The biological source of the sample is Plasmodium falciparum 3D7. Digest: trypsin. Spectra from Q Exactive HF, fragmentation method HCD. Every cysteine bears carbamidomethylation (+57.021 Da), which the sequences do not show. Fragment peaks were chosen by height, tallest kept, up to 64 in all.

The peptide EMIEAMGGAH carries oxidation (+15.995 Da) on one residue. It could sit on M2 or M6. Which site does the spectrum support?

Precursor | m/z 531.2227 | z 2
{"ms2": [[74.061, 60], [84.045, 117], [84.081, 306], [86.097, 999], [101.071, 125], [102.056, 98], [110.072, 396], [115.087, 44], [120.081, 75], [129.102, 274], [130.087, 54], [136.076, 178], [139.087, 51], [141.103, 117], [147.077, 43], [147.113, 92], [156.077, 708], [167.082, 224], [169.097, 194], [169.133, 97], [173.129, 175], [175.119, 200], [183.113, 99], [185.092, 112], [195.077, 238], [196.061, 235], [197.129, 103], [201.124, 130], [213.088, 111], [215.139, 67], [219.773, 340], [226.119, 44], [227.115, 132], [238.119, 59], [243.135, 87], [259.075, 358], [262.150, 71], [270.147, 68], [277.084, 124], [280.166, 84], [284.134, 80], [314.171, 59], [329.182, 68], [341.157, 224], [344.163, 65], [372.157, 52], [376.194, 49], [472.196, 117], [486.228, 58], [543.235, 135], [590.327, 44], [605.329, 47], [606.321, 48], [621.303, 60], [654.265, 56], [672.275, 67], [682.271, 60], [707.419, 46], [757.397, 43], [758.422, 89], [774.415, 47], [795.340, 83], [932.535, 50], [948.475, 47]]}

The modified site is M2, giving EM(+15.99)IEAMGGAH. Modification at M2 explains b2 at 277.084, y5 at 472.196 and y6 at 543.235; modification at M6 does not.

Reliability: 0.99
Fragment assignments: 156.08 y1, 227.12 y2, 284.13 y3, 341.16 y4, 472.20 y5, 543.24 y6, 672.28 y7, 277.08 b2, 654.27 y7-H2O, 213.09 b2-CH4SO, 259.08 b2-H2O, 372.16 b3-H2O, 102.06 a1, 215.14 internal IE-CO, 243.14 internal IE, 314.17 internal IEA, 84.05 immonium E-H2O, 86.10 immonium L/I, 110.07 immonium H